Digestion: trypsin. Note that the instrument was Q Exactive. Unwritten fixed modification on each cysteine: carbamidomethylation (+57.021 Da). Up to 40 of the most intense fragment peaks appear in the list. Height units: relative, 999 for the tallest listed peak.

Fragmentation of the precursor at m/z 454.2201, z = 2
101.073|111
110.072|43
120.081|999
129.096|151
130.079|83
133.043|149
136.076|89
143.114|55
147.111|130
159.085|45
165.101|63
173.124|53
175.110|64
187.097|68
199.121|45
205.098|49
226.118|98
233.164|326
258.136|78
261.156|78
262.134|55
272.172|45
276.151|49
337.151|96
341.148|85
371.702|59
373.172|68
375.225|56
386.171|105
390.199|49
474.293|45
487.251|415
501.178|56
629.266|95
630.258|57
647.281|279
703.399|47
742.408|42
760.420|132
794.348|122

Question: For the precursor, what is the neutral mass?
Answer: (m/z − 1.00728) × 2 = 906.426 Da.

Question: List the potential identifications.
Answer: LFCPQDK
Chance of being right: 99%

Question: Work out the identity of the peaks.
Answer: 120.081: imm. F | 133.043: imm. C(cam) | 147.111: y1 | 226.118: internal PQ | 233.164: a2 | 261.156: b2 | 373.172: y3-NH3 | 390.199: y3 | 487.251: y4 | 501.178: internal CPQD | 629.266: b5-NH3 | 630.258: y5-NH3 | 647.281: y5 | 794.348: y6

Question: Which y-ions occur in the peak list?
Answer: y1, y3, y4, y5 and y6.

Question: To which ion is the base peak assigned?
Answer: Peak at m/z 120.081, assigned imm. F: the immonium ion of phenylalanine.